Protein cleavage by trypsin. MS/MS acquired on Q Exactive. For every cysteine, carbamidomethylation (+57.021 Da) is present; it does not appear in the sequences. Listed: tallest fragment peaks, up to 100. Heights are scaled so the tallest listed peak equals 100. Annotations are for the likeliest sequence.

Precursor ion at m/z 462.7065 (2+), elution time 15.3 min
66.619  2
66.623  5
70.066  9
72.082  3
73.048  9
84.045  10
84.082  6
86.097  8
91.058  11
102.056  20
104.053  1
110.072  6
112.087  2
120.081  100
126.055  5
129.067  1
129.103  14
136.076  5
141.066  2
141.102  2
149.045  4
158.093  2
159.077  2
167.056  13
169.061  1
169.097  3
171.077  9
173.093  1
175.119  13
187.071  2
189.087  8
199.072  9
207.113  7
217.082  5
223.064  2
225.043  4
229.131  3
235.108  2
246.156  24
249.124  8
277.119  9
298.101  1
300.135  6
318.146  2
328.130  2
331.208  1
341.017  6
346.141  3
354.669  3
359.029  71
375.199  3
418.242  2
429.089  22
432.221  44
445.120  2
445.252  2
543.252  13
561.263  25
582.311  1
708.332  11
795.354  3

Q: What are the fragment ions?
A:
m/z 175.119: y1 +R
m/z 246.156: y2 +A
m/z 375.199: y3 +E
m/z 432.221: y4 +G
m/z 561.263: y5 +E
m/z 708.332: y6 +F
m/z 354.669: y6 2+
m/z 217.082: b2 +ES
m/z 158.093: y1-NH3
m/z 229.131: y2-NH3
m/z 543.252: y5-H2O
m/z 199.072: b2-H2O
m/z 346.141: b3-H2O
m/z 102.056: a1
m/z 189.087: a2
m/z 159.077: internal-EG-CO
m/z 169.061: internal-EG-H2O
m/z 187.071: internal-EG
m/z 207.113: internal-SF-CO
m/z 235.108: internal-SF
m/z 249.124: internal-FE-CO
m/z 277.119: internal-FE
m/z 84.045: Imm-E-H2O
m/z 112.087: Imm-R-NH3
m/z 120.081: Imm-F

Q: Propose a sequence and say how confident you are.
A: ESFEGEAR (0.99)

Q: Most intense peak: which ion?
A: Identity of m/z 120.081: Imm-F - the immonium ion of phenylalanine.